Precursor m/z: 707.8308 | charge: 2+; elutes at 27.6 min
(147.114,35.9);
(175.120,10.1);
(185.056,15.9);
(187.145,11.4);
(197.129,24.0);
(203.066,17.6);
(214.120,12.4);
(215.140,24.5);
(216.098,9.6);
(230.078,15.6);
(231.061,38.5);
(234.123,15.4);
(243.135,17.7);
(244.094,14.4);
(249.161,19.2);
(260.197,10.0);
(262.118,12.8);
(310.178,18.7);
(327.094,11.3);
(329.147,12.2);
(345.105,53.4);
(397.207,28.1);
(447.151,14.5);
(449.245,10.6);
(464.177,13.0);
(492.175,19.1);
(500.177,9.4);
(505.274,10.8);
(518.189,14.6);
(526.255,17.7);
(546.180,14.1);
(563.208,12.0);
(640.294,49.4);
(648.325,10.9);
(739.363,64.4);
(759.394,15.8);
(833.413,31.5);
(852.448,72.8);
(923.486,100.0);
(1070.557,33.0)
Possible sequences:
1) DDNFALVNESYK, probability 99%
Modifications: none; Molecular formula: C62H91N15O23; Mass error: +4.1 ppm; Cleavages seen: 10 of 11; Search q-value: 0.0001; Measured neutral mass: 1413.647 Da; Residues the ladder does not order: none
Assigned peaks:
(147.114,35.9) <y1>;
(175.120,10.1) <unknown>;
(185.056,15.9) <unknown>;
(187.145,11.4) <unknown>;
(197.129,24.0) <unknown>;
(203.066,17.6) <a2>;
(214.120,12.4) <int VN>;
(215.140,24.5) <unknown>;
(216.098,9.6) <int NE-CO>;
(230.078,15.6) <int DN>;
(231.061,38.5) <b2>;
(234.123,15.4) <int NF-CO>;
(243.135,17.7) <unknown>;
(244.094,14.4) <int NE>;
(249.161,19.2) <unknown>;
(260.197,10.0) <unknown>;
(262.118,12.8) <int NF>;
(310.178,18.7) <y2>;
(327.094,11.3) <b3-H2O>;
(329.147,12.2) <unknown>;
(345.105,53.4) <b3>;
(397.207,28.1) <y3>;
(447.151,14.5) <unknown>;
(449.245,10.6) <unknown>;
(464.177,13.0) <a4>;
(492.175,19.1) <b4>;
(500.177,9.4) <unknown>;
(505.274,10.8) <unknown>;
(518.189,14.6) <unknown>;
(526.255,17.7) <y4>;
(546.180,14.1) <b5-NH3>;
(563.208,12.0) <b5>;
(640.294,49.4) <y5>;
(648.325,10.9) <unknown>;
(739.363,64.4) <y6>;
(759.394,15.8) <unknown>;
(833.413,31.5) <unknown>;
(852.448,72.8) <y7>;
(923.486,100.0) <y8>;
(1070.557,33.0) <y9>

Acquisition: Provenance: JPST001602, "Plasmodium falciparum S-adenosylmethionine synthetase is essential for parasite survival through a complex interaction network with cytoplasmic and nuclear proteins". Experimental condition: organism: Plasmodium falciparum; strain: NF54; extract: streptavidin pull-down of biotinylated proteins; method: nanoLC-MS/MS Orbitrap Exploris 480 DDA positive mode. Protease used: trypsin. For these spectra the fragmentation method was HCD.